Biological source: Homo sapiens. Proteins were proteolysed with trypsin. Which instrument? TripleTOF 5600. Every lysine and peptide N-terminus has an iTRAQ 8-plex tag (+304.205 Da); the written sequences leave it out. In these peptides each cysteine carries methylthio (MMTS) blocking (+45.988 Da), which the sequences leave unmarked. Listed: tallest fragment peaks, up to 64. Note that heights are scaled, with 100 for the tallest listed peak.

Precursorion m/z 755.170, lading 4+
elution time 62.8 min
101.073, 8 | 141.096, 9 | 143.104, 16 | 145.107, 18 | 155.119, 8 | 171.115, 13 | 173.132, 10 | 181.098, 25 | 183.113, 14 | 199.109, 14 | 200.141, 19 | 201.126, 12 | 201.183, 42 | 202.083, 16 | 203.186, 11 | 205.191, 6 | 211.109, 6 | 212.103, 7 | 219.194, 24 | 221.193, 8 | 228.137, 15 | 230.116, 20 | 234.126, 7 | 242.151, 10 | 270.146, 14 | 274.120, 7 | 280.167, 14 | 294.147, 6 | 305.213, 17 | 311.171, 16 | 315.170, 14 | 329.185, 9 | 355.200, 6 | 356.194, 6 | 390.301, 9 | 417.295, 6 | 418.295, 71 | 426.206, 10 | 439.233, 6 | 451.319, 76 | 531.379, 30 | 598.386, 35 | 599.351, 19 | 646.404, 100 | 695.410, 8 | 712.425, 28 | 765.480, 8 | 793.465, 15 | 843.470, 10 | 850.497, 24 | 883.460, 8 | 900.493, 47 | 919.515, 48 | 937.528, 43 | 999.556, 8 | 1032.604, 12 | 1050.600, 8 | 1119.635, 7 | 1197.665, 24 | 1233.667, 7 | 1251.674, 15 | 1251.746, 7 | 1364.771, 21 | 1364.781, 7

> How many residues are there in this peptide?
22 residues in total.

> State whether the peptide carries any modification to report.
No, none.

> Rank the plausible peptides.
1. LLDFGSLSNLQVTQPTVGMNFK (prob. 0.99)

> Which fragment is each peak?
181.098 (int PT-H2O), 199.109 (int PT), 202.083 (int SN), 242.151 (int LQ), 305.213 (tag ion), 355.200 (int PTVG), 356.194 (int NLQ), 390.301 (a1), 418.295 (b1), 451.319 (y1), 531.379 (b2), 598.386 (y2), 646.404 (b3), 695.410 (y3-NH3), 712.425 (y3), 765.480 (a4), 793.465 (b4), 843.470 (y4), 850.497 (b5), 883.460 (y5-NH3), 900.493 (y5), 919.515 (b6-H2O), 937.528 (b6), 999.556 (y6), 1032.604 (b7-H2O), 1050.600 (b7), 1119.635 (b8-H2O), 1197.665 (y8), 1233.667 (b9-H2O), 1251.674 (b9), 1364.771 (b10)

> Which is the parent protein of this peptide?
Small ribosomal subunit protein eS17 (RPS17, P08708), residues 108 to 129.